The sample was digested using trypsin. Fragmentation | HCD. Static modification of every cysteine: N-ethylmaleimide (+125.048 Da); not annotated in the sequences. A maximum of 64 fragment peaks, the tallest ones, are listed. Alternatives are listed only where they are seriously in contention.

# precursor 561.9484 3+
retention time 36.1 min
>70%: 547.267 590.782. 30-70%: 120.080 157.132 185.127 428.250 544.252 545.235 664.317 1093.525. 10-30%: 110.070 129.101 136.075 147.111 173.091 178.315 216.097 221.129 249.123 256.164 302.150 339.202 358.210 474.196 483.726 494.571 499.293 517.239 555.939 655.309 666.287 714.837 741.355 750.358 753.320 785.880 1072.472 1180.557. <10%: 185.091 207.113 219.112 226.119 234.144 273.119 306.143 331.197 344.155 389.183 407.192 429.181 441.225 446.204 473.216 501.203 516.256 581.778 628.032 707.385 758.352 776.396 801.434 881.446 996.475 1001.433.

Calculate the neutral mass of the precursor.
By the relation M = (m/z − 1.00728) × 3, M is 1682.823 Da.

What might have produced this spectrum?
LAATFSPDSSAHAPPSK
How sure: 0.99

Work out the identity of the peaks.
147.111 y1, 234.144 y2, 331.197 y3, 428.250 y4, 499.293 y5, 707.385 y7, 881.446 y9, 441.225 y9++, 996.475 y10, 1093.525 y11, 547.267 y11++, 1180.557 y12, 590.782 y12++, 664.317 y13++, 714.837 y14++, 750.358 y15++, 785.880 y16++, 185.127 b2, 256.164 b3, 129.101 y1-H2O, 776.396 y8-H2O, 581.778 y12-H2O++, 655.309 y13-H2O++, 741.355 y15-H2O++, 339.202 b4-H2O, 157.132 a2, 555.939 precursor-H2O+++, 173.091 internal AT, 185.091 internal SP, 221.129 internal TF-CO, 249.123 internal TF, 407.192 internal ATFS, 110.070 Imm-H, 120.080 Imm-F

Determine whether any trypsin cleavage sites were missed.
Zero.

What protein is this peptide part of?
RHTO0S01e03422g1_1 (RHTO0S_01e03422g, A0A061AEP7, Rhodotorula toruloides), residues 201 to 217; number of other genes with the same peptide: 1.